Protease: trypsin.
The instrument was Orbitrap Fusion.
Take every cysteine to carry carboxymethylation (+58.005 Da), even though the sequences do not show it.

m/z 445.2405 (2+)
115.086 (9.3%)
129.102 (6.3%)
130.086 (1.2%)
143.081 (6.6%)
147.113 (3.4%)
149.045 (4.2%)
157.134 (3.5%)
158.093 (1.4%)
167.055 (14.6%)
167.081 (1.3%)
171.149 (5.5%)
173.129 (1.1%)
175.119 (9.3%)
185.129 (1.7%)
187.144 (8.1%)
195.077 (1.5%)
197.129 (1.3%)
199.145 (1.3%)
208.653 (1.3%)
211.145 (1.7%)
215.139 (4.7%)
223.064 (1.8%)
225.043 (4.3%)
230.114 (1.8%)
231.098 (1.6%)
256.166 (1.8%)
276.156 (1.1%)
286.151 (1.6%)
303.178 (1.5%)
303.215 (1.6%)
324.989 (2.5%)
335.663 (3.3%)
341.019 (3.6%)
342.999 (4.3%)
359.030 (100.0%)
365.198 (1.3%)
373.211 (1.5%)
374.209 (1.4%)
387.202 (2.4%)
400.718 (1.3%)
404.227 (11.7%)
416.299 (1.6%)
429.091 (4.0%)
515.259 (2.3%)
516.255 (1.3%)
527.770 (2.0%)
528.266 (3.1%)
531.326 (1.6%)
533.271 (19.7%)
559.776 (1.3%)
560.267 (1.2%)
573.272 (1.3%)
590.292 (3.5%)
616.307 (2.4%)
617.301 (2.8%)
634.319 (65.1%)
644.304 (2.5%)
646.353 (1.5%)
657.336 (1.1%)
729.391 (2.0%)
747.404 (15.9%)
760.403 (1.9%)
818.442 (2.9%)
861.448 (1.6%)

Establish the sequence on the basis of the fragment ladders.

Charge 2+ and m/z 445.2405 put the neutral mass of the precursor at 888.466 Da.

With water plus a proton (19.018) as the starting point, the y ladder from the C-terminus reads:
y1 175.119: +156.101 = R
y2 303.178: +128.059 = Q
y3 404.227: +101.049 = T
y4 533.271: +129.044 = E
y5 634.319: +101.048 = T
y6 747.404: +113.085 = L/I
y7 818.442: +71.038 = A
The whole peptide (MH+) lies 71.03 above the last y ion, matching A

In the b series, reading runs from the N-terminus and begins at a proton (1.007):
b2 143.081: +142.074 = maybe A + A
b3 256.166: +113.085 = L/I

Spectrum assigned to AAITETQR (calc. 888.466 Da). The masses do not tell L from I, so that choice is not read from the ladders.

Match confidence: 99%
Interpreted peaks: {"175.12": "y1+", "303.18": "y2+", "404.23": "y3+", "533.27": "y4+", "634.32": "y5+", "747.40": "y6+", "374.21": "y6++", "818.44": "y7+", "143.08": "b2+", "256.17": "b3+", "158.09": "y1-NH3+", "286.15": "y2-NH3+", "387.20": "y3-NH3+", "515.26": "y4-H2O+", "616.31": "y5-H2O+", "617.30": "y5-NH3+", "729.39": "y6-H2O+", "365.20": "y6-H2O++", "400.72": "y7-H2O++", "115.09": "a2+", "157.13": "int. AI-CO", "185.13": "int. AI", "187.14": "int. IT-CO", "197.13": "int. IT-H2O", "215.14": "int. IT", "230.11": "int. TQ", "231.10": "int. TE"}